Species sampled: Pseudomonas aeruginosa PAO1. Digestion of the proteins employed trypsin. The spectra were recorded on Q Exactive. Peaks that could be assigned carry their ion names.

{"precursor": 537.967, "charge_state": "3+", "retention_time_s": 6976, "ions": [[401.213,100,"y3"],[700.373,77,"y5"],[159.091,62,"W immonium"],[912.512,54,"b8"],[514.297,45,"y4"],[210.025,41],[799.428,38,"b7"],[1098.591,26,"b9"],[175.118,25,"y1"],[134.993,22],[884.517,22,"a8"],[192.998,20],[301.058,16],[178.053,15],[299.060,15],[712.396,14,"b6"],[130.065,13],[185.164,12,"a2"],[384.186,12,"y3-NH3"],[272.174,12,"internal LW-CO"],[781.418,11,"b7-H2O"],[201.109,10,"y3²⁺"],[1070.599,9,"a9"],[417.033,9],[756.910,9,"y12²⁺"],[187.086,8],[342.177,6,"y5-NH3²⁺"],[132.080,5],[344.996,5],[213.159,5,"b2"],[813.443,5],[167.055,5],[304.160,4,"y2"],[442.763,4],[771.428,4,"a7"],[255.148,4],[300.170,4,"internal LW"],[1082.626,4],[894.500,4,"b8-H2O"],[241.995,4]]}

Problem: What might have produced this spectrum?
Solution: VLIRDDSLWLPER
Conf.: high

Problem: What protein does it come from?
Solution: Probable non-ribosomal peptide synthetase (PA2402, Q9I179), residues 4749 to 4761; it is shared, with other genes numbering 1.